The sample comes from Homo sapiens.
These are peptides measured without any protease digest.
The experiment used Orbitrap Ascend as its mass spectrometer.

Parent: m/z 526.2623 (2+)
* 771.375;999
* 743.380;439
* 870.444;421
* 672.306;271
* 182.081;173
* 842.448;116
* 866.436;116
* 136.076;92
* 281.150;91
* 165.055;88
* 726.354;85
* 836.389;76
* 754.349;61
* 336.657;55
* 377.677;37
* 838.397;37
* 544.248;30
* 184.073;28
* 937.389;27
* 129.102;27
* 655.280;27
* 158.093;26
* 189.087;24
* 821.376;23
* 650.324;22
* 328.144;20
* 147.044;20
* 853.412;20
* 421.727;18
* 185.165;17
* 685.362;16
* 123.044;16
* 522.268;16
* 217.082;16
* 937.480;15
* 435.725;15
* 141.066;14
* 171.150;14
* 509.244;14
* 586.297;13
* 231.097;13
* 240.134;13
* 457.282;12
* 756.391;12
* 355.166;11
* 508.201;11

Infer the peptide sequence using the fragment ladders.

Precursor m/z 526.2623, charge 2+, neutral mass 1050.510 Da.

y series, read from the C-terminus, starting from water plus a proton (19.018):
y1 182.081: +163.063 = Y
y2 281.150: +99.069 = V
y(n) 866.436: +585.286 = residues left unassigned
y(n) 937.480: +71.044 = A
From the last y ion to the intact peptide (MH+): 114.04 = N

b ions read from the N-terminal end; the starting point is a proton (1.007):
b(n) 544.248: +543.241 = residues left unassigned
b(n) 672.306: +128.058 = Q
b(n) 771.375: +99.069 = V
b(n) 870.444: +99.069 = V
The whole peptide (MH+ - H2O) lies 163.06 above the last b ion, matching Y

Given the precursor mass, the b ion at 544.248 and the y ion at 866.436 break bonds that are 358.16 apart: residues left unassigned

Reading, N- to C-terminus: NA{358.16}QVVY (unresolved stretches are given as masses).

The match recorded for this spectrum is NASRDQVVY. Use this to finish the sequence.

358.16 = SRD (calculated 358.160)
The whole peptide comes to 1050.509 Da, against 1050.510 measured.

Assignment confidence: very high, 99%
Fragment ions: 136.076 = Imm-Y, 158.093 = a2, 182.081 = y1, 281.150 = y2, 328.144 = b6-NH3²⁺, 336.657 = b6²⁺, 377.677 = b7-NH3²⁺, 435.725 = b8²⁺, 544.248 = b5, 655.280 = b6-NH3, 672.306 = b6, 743.380 = a7, 754.349 = b7-NH3, 771.375 = b7, 842.448 = a8, 853.412 = b8-NH3, 866.436 = y7, 870.444 = b8, 937.480 = y8